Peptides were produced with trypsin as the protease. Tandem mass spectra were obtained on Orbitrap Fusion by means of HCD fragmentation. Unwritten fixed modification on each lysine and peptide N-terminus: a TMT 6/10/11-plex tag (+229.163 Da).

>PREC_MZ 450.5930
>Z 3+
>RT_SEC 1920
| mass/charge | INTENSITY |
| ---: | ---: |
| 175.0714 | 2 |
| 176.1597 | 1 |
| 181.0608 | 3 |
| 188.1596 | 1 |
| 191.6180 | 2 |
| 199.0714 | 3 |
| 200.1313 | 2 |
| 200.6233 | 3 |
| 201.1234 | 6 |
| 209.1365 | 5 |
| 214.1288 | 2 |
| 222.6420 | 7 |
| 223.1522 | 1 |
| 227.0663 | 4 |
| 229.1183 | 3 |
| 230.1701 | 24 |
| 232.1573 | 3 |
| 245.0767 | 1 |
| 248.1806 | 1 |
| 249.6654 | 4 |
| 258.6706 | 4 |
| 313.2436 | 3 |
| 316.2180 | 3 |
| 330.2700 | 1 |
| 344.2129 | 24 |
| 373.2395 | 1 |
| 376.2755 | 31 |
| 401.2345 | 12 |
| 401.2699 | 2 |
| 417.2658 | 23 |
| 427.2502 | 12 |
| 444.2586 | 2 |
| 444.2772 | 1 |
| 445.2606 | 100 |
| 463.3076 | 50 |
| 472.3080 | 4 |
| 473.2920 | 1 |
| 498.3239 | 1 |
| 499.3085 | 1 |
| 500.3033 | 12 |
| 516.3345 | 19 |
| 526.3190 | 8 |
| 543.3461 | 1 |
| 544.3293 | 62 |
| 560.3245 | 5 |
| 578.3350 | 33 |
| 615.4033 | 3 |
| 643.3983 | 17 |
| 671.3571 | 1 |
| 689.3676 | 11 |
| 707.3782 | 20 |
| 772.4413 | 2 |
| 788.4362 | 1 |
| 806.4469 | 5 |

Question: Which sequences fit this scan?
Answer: NTVVEDSK
Confidence: confident, 99%

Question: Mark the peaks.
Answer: TV internal at 201.12, y2-H2O 2+ at 223.15, ED-H2O internal at 227.07, VE internal at 229.12, tag ion at 230.17, y2 2+ at 232.16, ED internal at 245.08, a1 at 316.22, b1 at 344.21, y1 at 376.28, a2 at 417.27, b2-H2O at 427.25, y6-H2O 2+ at 444.26, b2 at 445.26, y2 at 463.31, a3 at 516.33, b3-H2O at 526.32, b3 at 544.33, y3-H2O at 560.32, y3 at 578.34, a4 at 615.40, b4 at 643.40, y4-H2O at 689.37, y4 at 707.38, b5 at 772.44, y5-H2O at 788.44, y5 at 806.45

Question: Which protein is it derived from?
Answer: Isoform C of 14-3-3 protein zeta (14-3-3zeta, P29310-3), residues 142 to 149.